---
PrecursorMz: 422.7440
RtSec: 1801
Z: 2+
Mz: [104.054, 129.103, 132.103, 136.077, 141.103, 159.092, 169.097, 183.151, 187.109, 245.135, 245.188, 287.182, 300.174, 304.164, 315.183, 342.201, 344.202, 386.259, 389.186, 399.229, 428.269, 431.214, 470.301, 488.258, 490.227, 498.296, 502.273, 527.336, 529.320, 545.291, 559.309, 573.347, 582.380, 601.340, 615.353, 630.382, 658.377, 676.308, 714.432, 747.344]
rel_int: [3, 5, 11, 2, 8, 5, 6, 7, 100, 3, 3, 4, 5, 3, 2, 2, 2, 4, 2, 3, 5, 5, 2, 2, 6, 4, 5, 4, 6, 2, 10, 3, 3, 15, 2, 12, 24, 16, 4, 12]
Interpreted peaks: 187.109 -> y2; 658.377 -> b5; 630.382 -> a5; 559.309 -> b4; 169.097 -> y2-H2O; 428.269 -> b3; 300.174 -> internal WL; 431.214 -> internal WLM; 159.092 -> immonium W; 104.054 -> immonium M; 245.135 -> internal LM; 344.202 -> internal LMV; 315.183 -> b2
Top candidate: KWLMVPA
Conf.: probable
Alternatives: none in contention
Mass error: +6.8 ppm | Matched intensity: 57% | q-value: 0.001 | Residues whose order the peaks leave open: K1-W2, P6-A7

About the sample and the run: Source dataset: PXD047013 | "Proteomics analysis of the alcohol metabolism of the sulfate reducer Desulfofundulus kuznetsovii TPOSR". Derived from Desulfofundulus sp. TPOSR. Proteolytic enzyme: trypsin. Fragmentation was carried out by HCD, with Orbitrap Exploris 480 as the instrument.